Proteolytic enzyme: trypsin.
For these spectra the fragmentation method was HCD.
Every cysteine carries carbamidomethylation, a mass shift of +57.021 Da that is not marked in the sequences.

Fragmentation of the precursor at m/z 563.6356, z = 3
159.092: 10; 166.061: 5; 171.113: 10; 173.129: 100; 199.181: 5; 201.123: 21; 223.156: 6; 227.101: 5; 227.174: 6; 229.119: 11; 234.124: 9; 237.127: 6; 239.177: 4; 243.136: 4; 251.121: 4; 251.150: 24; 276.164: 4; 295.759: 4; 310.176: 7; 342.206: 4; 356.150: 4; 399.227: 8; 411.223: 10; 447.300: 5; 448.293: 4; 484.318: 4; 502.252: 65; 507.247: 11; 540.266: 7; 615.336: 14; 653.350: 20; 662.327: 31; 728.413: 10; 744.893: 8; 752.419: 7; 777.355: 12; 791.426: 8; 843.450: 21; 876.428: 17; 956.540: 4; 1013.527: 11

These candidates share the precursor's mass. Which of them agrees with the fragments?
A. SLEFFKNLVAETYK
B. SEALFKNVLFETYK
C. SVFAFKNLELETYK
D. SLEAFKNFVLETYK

SLEAFKNFVLETYK, choice D. Looking at matched b and y ions, we get 5 for A, 4 for B, 4 for C and 8 for D.

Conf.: 99%
Explained peaks: a2 (173.129), b2 (201.123), y2 (310.176), y3 (411.223), int LETY (507.247), y4 (540.266), y5 (653.350), y12^2 (744.893), y6 (752.419), y8 (1013.527)
Probably co-isolated: GLLDIIPEEK (2+, m/z 563.82): b2 (171.113), b4 (399.227), y4 (502.252), y5 (615.336), y6 (728.413), y7 (843.450)